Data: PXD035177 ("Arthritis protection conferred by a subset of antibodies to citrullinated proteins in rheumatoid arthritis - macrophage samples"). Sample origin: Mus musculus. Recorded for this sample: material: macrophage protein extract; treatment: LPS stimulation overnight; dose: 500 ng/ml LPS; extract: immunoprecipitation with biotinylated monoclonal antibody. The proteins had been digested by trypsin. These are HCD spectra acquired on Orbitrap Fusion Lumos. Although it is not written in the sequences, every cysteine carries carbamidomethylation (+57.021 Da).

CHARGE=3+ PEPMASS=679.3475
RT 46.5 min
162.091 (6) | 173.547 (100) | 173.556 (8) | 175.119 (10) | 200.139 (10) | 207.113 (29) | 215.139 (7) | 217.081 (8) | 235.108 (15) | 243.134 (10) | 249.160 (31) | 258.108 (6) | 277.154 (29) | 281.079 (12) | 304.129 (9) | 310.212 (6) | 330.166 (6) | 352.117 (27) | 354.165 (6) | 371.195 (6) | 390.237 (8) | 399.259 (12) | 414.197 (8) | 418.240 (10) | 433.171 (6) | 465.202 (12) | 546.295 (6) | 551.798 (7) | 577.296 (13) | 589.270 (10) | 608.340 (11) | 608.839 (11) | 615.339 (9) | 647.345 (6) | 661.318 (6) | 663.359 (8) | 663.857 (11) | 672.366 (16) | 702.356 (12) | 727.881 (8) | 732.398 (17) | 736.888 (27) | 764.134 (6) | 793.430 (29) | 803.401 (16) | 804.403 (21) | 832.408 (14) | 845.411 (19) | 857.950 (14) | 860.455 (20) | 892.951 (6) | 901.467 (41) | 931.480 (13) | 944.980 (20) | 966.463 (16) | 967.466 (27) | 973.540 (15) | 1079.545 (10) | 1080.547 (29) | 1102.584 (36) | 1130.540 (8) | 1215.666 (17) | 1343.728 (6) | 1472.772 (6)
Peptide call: FSSELEQIELQNSIKDR
Match confidence: 0.99
Modifications: none | Monoisotopic mass: 2035.0222 Da | Precursor mass error: -0.7 ppm | Backbone bonds with an ion: 13 of 16 | Organism: Mus musculus | Observed mass: 2035.021 Da
Fragment matches: y1 = 175.119, a2 = 207.113, int(EL-CO) = 215.139, int(SE) = 217.081, b2 = 235.108, int(EL) = 243.134, int(EQ) = 258.108, b3-H2O = 304.129, int(SEL) = 330.166, int(LEQ) = 371.195, y3 = 418.240, b4-H2O = 433.171, y9^2 = 551.798, y10^2 = 608.340, y10^2 isotope = 608.839, y11-H2O^2 = 663.359, y11-NH3^2 = 663.857, y11^2 = 672.366, y12-H2O^2 = 727.881, y6 = 732.398, y12^2 = 736.888, y13^2 = 793.430, y14^2 = 857.950, y7 = 860.455, y15-NH3^2 = 892.951, y15^2 = 901.467, y16^2 = 944.980, y8 = 973.540, y9 = 1102.584, y10 = 1215.666, y11 = 1343.728, y12 = 1472.772